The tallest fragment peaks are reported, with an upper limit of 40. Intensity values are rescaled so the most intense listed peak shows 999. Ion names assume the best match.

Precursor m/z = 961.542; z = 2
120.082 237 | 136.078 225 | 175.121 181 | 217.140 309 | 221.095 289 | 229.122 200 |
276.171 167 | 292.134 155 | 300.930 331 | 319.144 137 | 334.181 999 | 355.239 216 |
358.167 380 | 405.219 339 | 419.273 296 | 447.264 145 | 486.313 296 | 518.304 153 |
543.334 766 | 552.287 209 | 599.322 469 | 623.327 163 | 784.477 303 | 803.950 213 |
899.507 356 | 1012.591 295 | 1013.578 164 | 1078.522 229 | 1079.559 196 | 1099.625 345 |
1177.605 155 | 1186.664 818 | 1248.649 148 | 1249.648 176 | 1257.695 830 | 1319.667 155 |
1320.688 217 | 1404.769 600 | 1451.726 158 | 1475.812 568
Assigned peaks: 120.082 [imm. F] | 136.078 [imm. Y] | 175.121 [y_1] | 221.095 [b_2] | 229.122 [internal-LD] | 276.171 [y_2] | 334.181 [b_3] | 355.239 [internal-GLIA] | 419.273 [a_4] | 447.264 [b_4] | 486.313 [y_4] | 518.304 [b_5] | 543.334 [y_5] | 784.477 [y_7] | 899.507 [y_8] | 1012.591 [y_9] | 1099.625 [y_10] | 1186.664 [y_11] | 1248.649 [b_12-H2O] | 1249.648 [b_12-H2O+i] | 1257.695 [y_12] | 1404.769 [y_13] | 1475.812 [y_14]
Shortlist:
1. YGLIAFASSLDQIGPITR (almost certain, 99%)
Modifications: none
Calculated mass: 1921.0309 Da
Intensity explained: 68%
Bonds covered: 14 of 17
Source protein: Glutamyl-tRNA(Gln) amidotransferase subunit A (gatA, A0A1D2L951)
Observed mass: 1921.069 Da

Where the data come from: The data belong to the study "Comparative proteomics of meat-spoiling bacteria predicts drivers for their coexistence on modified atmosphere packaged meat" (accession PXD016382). Recorded for this sample: material: bacterial cells; medium: meat simulation medium; time: exponential growth phase. Cleaved with trypsin. These are HCD spectra acquired on Q Exactive HF-X.